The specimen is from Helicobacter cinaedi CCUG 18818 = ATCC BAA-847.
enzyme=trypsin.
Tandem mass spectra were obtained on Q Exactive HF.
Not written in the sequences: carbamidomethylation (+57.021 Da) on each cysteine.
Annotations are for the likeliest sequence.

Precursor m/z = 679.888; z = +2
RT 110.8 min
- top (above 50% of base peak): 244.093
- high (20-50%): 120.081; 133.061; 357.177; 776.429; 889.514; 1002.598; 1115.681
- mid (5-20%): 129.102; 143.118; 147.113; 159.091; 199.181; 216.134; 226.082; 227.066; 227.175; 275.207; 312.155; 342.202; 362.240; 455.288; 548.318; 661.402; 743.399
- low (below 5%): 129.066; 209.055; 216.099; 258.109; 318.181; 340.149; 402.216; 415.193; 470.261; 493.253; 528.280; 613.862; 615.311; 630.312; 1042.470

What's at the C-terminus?
Lysine, i.e. K.

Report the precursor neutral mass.
In daltons, 1357.761, from (m/z − 1.00728) × 2.

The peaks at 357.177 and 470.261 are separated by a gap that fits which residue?
A difference of 113.084 is observed; it matches leucine or isoleucine (L/I), residue mass 113.084.

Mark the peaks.
y1 at 147.113; y2 at 275.207; y3 at 362.240; y4 at 548.318; y5 at 661.402; y6 at 776.429; y7 at 889.514; y8 at 1002.598; y9 at 1115.681; b2 at 244.093; b3 at 357.177; b4 at 470.261; y1-H2O at 129.102; y10-NH3++ at 613.862; b2-H2O at 226.082; b2-NH3 at 227.066; b3-NH3 at 340.149; a2 at 216.099; LL-CO internal at 199.181; SK internal at 216.134; LL internal at 227.175; LID internal at 342.202; WSK internal at 402.216; LLID internal at 455.288; IDLW internal at 528.280; imm(W) at 159.091

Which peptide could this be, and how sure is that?
DQLLIDLWSKK
Confidence in the match: 99%

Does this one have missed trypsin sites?
The sequence shows 1: after K10.

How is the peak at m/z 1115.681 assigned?
It is y9 at m/z 1115.681: the last 9 residues (LLIDLWSKK), charge 1+.